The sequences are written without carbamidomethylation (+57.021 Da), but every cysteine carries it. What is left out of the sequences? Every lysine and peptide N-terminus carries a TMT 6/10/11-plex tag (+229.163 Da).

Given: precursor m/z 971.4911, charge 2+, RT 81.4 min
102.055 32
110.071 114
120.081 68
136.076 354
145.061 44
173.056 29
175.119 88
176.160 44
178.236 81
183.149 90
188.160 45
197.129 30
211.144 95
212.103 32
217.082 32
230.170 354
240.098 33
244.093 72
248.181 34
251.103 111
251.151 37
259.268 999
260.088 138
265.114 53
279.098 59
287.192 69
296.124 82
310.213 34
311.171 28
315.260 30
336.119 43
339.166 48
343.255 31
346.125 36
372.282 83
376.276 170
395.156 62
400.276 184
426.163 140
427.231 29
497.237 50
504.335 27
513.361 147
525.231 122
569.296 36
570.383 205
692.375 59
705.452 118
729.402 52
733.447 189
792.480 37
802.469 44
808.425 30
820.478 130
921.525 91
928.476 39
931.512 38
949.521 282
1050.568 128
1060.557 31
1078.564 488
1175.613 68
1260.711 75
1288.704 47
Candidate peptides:
  GILGYSEEPLVSGDYN: 98%
Molecular formula: C84[13C]4H133N18[15N]O30
Share of listed intensity explained: 54%
Cleavages seen: 11 of 15
Fragment matches:
102.055	imm E
136.076	imm Y
230.170	intact tag
260.088	internal-SGD
279.098	y2-NH3
287.192	b1
296.124	y2
310.213	internal-PLV
336.119	internal-GDY
346.125	internal-SEE
372.282	a2
400.276	b2
513.361	b3
569.296	internal-PLVSGD
570.383	b4
705.452	a5
733.447	b5
792.480	a6
802.469	b6-H2O
820.478	b6
921.525	a7
931.512	b7-H2O
949.521	b7
1050.568	a8
1060.557	b8-H2O
1078.564	b8
1175.613	b9
1260.711	a10
1288.704	b10

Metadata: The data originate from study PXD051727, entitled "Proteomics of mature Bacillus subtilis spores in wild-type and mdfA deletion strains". The specimen is from Bacillus subtilis PY79. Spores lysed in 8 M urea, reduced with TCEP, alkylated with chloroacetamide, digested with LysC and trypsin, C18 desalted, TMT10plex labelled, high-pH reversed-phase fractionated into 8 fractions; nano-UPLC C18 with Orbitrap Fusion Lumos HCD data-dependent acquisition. Recorded for this sample: strain: PY79; material: mature spores; extract: high pH reversed-phase peptide fraction; fraction: 2. For digestion, trypsin was used.